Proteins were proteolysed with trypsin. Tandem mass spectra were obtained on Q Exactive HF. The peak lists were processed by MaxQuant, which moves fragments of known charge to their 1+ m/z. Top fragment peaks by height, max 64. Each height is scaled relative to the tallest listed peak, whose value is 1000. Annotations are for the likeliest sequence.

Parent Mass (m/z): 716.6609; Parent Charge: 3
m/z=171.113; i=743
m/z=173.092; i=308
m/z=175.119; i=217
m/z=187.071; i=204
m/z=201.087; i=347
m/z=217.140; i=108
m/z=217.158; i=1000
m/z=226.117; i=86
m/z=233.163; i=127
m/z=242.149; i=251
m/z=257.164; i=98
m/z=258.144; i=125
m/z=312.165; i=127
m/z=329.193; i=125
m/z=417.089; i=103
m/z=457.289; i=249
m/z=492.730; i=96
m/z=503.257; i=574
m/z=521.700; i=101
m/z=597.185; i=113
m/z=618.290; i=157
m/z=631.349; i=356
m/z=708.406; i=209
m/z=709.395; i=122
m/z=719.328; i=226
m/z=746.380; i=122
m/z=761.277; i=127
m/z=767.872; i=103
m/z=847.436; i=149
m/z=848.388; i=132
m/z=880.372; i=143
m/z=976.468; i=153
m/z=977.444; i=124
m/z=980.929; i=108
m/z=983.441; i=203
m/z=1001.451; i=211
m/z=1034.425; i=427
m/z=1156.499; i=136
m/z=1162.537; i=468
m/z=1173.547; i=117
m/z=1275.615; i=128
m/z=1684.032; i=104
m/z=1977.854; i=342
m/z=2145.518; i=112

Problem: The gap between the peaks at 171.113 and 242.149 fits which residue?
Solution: Measured gap 71.036 versus residue mass 71.037: a match to alanine (A).

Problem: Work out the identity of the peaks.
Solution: y4 at 457.289, y6 +SS at 631.349, y7 +D at 746.380, y8 +T at 847.436, y9 +E at 976.468, y11 +GE at 1162.537, y12 +I at 1275.615, y19 at 1977.854, b2 +AV at 171.113, b3 +A at 242.149, b20 2+ at 1001.451, y19-NH3 2+ at 980.929, internal-GSI at 258.144

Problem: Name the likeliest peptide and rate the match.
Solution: AVAEEDNGSIGEETDSSPGRK (confidence 0.85); or KAVAEEDNGSIGEETDSSPGR (confidence 0.15)
The evidence is split between these peptides.

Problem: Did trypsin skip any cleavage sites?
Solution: The enzyme failed to cut after R20, giving a count of 1.